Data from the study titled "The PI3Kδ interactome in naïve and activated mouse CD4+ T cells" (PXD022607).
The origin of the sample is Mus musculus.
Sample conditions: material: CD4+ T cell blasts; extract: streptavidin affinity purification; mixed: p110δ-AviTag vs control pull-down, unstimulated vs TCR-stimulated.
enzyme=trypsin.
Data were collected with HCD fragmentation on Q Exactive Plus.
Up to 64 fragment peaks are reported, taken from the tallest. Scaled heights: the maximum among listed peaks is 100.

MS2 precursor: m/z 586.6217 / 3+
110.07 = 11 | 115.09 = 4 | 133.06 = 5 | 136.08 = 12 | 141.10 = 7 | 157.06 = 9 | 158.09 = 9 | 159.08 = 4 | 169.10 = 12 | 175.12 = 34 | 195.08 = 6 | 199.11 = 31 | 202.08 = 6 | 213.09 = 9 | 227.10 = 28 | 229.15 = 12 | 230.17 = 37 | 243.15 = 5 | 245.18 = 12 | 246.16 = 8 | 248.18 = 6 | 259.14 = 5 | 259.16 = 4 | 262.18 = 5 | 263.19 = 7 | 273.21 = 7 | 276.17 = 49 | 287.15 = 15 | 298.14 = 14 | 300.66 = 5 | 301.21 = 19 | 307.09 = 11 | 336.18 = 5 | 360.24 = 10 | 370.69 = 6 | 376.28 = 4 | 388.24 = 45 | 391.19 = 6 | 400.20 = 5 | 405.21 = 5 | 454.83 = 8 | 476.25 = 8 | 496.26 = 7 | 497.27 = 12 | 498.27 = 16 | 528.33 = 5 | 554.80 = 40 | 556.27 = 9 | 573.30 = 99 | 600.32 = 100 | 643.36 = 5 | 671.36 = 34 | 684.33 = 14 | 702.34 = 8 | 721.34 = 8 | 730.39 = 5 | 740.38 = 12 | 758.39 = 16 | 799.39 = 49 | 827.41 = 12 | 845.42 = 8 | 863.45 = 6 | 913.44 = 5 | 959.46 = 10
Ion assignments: y1 +R = 175.12; y2 +T = 276.17; y3 +E = 405.21; y4 +A = 476.25; y5 +P = 573.30; y5^2 = 287.15; y6 +E = 702.34; y7 +P = 799.39; y7^2 = 400.20; y8 +N = 913.44; b1 +(tmt)-A = 301.21; b2 +S = 388.24; b4 +PD = 600.32; b5 +A = 671.36; b6 +S = 758.39; b7 +S = 845.42; b8 +N = 959.46; y1-17 = 158.09; y2-17 = 259.14; y5-17 = 556.27; y6-18 = 684.33; y7-18^2 = 391.19; b6-18 = 740.38; b7-18 = 827.41; a1 = 273.21; a2 = 360.24; a5 = 643.36; a6 = 730.39; internal PA-28 = 141.10; internal AS = 159.08; internal PA = 169.10; internal PE-28 = 199.11; internal SN = 202.08; internal PD = 213.09; internal PE = 227.10; internal EPA = 298.14; tag ion = 230.17
Assignment: (tmt)-ASPDASSNPEPAETR - confident
Formula: C69[13C]4H117N20[15N]O29; Cleavages seen: 13 of 14; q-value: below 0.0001; Protein match: Bridging integrator 2 (Bin2, D3Z6Q9); Protein positions: 442-456; Observed mass: 1756.843 Da; Residues whose order the peaks leave open: P3-D4